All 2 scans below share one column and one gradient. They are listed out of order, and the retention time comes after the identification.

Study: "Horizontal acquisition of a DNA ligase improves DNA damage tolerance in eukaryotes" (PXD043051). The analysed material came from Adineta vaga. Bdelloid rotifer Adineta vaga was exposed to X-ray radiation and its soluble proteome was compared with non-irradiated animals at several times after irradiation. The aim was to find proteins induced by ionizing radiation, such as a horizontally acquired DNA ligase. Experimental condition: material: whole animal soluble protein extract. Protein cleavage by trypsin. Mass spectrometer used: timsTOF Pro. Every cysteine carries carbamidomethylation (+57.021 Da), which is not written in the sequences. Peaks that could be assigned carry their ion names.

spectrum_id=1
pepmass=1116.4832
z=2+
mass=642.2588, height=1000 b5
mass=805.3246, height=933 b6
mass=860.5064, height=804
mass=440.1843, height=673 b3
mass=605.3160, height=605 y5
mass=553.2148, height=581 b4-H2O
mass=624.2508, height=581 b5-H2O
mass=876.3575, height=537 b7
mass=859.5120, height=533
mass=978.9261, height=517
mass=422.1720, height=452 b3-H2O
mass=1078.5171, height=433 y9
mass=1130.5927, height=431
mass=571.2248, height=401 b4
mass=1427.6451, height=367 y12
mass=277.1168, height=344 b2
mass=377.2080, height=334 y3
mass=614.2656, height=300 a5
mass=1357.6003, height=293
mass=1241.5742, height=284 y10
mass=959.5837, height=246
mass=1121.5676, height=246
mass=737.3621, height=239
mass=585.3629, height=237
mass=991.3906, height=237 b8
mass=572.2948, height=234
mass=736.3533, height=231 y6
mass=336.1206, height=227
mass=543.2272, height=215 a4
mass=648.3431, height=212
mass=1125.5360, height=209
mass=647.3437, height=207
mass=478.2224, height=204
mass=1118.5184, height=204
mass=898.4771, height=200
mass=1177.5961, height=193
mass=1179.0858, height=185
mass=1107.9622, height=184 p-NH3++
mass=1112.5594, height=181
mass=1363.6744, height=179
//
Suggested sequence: EFYMAYADYNDLMDLTEK (prob. 0.99)
Retention time: 89.3 min

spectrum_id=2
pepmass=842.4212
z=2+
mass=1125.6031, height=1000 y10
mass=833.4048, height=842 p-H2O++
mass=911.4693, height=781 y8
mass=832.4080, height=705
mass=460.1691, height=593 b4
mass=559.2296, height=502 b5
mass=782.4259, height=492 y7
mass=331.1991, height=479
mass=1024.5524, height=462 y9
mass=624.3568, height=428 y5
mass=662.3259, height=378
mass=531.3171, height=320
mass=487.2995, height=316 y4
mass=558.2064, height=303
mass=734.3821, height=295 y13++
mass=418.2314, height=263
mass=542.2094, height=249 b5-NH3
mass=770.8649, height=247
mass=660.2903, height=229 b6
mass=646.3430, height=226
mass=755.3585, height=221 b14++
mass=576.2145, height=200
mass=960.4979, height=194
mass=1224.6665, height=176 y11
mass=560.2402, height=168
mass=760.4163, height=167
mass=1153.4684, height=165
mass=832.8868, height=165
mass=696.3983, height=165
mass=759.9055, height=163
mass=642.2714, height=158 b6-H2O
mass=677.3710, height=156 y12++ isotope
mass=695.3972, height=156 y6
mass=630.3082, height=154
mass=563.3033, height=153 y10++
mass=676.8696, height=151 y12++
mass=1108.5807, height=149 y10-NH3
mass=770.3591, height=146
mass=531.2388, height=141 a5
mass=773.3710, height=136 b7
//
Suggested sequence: TDDQVTIESAHAIQR (prob. 0.99)
Retention time: 37.8 min